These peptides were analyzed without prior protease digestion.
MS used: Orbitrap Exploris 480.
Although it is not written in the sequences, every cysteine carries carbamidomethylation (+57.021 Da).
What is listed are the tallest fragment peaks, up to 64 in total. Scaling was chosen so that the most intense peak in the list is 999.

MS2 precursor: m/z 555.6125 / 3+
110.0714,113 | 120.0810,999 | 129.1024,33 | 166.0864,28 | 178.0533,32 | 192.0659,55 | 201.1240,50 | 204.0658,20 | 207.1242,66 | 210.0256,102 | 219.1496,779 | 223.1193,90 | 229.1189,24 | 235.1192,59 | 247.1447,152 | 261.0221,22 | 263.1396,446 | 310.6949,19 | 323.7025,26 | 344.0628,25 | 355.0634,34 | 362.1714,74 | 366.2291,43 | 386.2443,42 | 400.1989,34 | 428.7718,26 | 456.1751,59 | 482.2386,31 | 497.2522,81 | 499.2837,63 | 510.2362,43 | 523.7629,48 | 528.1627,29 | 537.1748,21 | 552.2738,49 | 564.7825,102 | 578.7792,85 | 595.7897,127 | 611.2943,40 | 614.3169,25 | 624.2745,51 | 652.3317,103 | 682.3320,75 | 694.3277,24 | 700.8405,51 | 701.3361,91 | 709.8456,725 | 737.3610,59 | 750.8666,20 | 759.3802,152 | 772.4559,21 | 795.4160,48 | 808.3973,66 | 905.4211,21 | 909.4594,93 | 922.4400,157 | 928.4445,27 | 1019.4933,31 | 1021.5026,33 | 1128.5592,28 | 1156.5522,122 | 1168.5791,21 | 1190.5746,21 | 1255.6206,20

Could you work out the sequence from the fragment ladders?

Precursor: m/z 555.6125; charge: 3+; neutral mass: 1663.816 Da.

Take water plus a proton (19.018) as the start and read the y series from the C-terminus:
y1 166.0864: +147.0686 = F
y2 263.1396: +97.0532 = P
y3 400.1989: +137.0593 = H
y4 497.2522: +97.0533 = P
y5 611.2943: +114.0421 = N
y6 682.3320: +71.0377 = A
y7 795.4160: +113.0840 = L/I
y8 909.4594: +114.0434 = N
y(n) 1190.5746: +281.1152 = a gap of unknown composition
What is left from the last y ion to MH+: 474.25 = a gap of unknown composition

From a start of one proton (1.007), the b ions read from the N-terminal end:
b2 247.1447: +246.1374 = a gap that could be F + V
b3 362.1714: +115.0267 = D
b(n) 1168.5791: +806.4077 = a gap of unknown composition

Given the precursor mass, the b ion at 362.1714 and the y ion at 1190.5746 break bonds that are 113.08 apart: L/I

Putting the steps together: [246.1374]DL[281.1152]NLANPHPF. This is not a full sequence. Read L as L or I.

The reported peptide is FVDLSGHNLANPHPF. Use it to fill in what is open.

FV weighs 246.137, for the gap of 246.1374.
SGH weighs 281.112, for the gap of 281.1152.
The peptide's calculated mass is 1663.811 Da.

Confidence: 99%
Marked peaks:
| m/z | ion |
|---|---|
| 110.0714 | imm(H) |
| 120.0810 | imm(F) |
| 166.0864 | y1 |
| 201.1240 | int. LS |
| 207.1242 | int. PH-CO |
| 219.1496 | a2 |
| 229.1189 | int. DL |
| 235.1192 | int. PH |
| 247.1447 | b2 |
| 263.1396 | y2 |
| 362.1714 | b3 |
| 400.1989 | y3 |
| 497.2522 | y4 |
| 523.7629 | y9++ |
| 552.2738 | y10++ |
| 595.7897 | y11++ |
| 611.2943 | y5 |
| 652.3317 | y12++ |
| 682.3320 | y6 |
| 700.8405 | y13-H2O++ |
| 701.3361 | y13-NH3++ |
| 709.8456 | y13++ |
| 750.8666 | y14-NH3++ |
| 759.3802 | y14++ |
| 795.4160 | y7 |
| 909.4594 | y8 |
| 1168.5791 | b11 |
| 1190.5746 | y11 |